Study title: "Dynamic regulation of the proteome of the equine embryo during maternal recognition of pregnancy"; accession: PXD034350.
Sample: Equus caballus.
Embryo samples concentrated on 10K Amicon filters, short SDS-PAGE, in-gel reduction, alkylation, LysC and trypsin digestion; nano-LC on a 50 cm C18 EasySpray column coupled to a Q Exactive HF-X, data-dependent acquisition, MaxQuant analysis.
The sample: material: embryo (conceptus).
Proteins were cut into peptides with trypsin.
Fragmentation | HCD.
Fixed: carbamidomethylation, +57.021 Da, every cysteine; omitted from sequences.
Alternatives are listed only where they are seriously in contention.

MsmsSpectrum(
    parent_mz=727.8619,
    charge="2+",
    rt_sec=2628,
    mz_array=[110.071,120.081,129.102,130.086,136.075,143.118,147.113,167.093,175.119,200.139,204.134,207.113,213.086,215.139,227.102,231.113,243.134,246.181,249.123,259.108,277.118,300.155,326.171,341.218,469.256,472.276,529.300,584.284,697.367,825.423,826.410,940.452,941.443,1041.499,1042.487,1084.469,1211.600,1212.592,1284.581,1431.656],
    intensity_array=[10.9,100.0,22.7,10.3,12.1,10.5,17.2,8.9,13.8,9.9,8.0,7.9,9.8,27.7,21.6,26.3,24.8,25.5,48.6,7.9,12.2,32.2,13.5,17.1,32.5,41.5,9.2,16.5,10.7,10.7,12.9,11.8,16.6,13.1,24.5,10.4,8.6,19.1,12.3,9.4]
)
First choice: LEGLTDEIN[Deamidated]FFR, secure, 99%
PTMs: deamidation on N9
Monoisotopic mass: 1453.7089 Da
Share of listed intensity explained: 44%
Bond coverage: 9 of 11
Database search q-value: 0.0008
Taxon: Equus caballus
Observed mass: 1453.709 Da
Marked peaks:
120.081	immonium F
175.119	y1
215.139	a2
243.134	b2
300.155	b3
469.256	y3
584.284	y4
697.367	y5
826.410	y6
941.443	y7
1042.487	y8
1212.592	y10